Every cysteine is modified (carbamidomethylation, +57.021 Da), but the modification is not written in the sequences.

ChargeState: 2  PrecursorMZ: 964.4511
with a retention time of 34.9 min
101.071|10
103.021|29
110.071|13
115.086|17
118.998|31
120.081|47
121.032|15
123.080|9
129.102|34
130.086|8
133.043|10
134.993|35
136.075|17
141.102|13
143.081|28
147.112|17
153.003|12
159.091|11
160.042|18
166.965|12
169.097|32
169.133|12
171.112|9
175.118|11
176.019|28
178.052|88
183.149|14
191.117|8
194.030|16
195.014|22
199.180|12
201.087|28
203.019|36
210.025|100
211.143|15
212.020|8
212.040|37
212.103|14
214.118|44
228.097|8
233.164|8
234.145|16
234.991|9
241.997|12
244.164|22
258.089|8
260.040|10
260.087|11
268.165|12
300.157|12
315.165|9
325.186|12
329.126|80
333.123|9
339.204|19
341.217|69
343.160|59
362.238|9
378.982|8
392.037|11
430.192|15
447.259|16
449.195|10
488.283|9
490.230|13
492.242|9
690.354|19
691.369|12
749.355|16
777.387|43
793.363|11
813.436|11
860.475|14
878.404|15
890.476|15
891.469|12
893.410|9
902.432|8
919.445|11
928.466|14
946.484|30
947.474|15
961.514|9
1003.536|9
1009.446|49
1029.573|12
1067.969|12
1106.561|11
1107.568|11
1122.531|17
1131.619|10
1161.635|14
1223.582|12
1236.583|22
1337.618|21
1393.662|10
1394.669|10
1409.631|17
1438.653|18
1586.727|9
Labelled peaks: 147.112 -> y1 | 234.145 -> y2 | 362.238 -> y3 | 878.404 -> y7 | 1009.446 -> y8 | 1122.531 -> y9 | 1236.583 -> y10 | 1337.618 -> y11 | 893.410 -> y15^2+ | 143.081 -> b1 | 214.118 -> b2 | 343.160 -> b3 | 490.230 -> b4 | 919.445 -> b8 | 129.102 -> y1-H2O | 130.086 -> y1-NH3 | 115.086 -> a1 | 315.165 -> a3 | 120.081 -> immonium F
Suggested sequence: [+43.0058]-VAEFTTNLMEEEEKSK
How sure: 0.85
Alternatives: anything else [0.15]
Molecular formula: C81H130N20O32S
Error: -0.2 ppm
Explained intensity: 23%
Backbone bonds with an ion: 12 of 15
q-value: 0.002
Species: Mus musculus
Precursor neutral mass: 1926.888 Da

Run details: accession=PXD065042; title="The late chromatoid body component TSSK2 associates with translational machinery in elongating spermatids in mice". Sample from Mus musculus. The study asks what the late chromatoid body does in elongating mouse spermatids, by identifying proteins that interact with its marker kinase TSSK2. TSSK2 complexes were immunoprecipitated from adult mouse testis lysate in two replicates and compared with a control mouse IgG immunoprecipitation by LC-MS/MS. Protease used: trypsin. MS2 spectra: HCD, acquired on Q Exactive HF.